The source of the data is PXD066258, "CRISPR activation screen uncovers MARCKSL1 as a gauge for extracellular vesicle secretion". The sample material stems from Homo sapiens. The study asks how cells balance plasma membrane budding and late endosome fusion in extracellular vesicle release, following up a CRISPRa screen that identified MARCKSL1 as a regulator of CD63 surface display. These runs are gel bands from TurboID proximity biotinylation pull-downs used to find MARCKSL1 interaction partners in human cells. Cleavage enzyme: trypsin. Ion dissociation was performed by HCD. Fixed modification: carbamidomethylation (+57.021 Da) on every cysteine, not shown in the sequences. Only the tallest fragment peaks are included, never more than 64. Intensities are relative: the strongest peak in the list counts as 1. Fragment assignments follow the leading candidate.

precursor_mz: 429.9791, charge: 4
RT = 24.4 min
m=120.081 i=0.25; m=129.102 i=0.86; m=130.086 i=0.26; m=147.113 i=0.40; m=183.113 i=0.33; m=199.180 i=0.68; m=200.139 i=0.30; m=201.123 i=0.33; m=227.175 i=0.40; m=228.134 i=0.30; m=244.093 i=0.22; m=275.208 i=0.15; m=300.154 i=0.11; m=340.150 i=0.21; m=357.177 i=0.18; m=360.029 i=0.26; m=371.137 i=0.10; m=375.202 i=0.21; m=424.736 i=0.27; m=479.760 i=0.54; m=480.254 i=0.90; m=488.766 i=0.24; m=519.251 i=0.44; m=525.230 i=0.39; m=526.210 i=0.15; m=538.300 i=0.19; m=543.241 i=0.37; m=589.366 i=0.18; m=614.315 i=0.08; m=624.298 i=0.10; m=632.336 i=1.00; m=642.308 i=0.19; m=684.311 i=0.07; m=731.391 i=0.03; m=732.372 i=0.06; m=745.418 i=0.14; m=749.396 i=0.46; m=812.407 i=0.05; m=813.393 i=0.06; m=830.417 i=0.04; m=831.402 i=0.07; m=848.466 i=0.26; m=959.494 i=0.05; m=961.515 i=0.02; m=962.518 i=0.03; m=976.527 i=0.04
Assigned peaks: {"y1+ +K": 147.113, "y2+ +K": 275.208, "y5+ +EGK": 589.366, "y6+ +C": 749.396, "y6++": 375.202, "y7+ +V": 848.466, "y7++": 424.736, "y8+ +Q": 976.527, "y8++": 488.766, "y9++ +V": 538.300, "b2+ +QD": 244.093, "b3+ +L": 357.177, "b5+ +AD": 543.241, "b6+ +V": 642.308, "y1-H2O+": 129.102, "y1-NH3+": 130.086, "y6-H2O+": 731.391, "y6-NH3+": 732.372, "y8-NH3+": 959.494, "y8-H2O++": 479.760, "y8-NH3++": 480.254, "b3-NH3+": 340.150, "b5-H2O+": 525.230, "b5-NH3+": 526.210, "b6-H2O+": 624.298, "a6+": 614.315, "internal VQ-CO": 200.139, "internal VQ": 228.134, "internal DLA": 300.154}
Top candidate: QDLADVVQVCEGKKK
Estimated confidence: 0.99
Mods: only the fixed ones; Chemical formula: C72H125N21O25S; Calculated monoisotopic mass: 1715.8876 Da; Error: -0.2 ppm; Share of listed intensity explained: 64%; Bond coverage: 10 of 14; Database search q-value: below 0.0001; Source protein: Cytoplasmic dynein 1 heavy chain 1 (DYNC1H1, Q14204); Protein's organism: Homo sapiens; Order not fixed by the main ion series: Q1-D2, A4-D5, E11-K13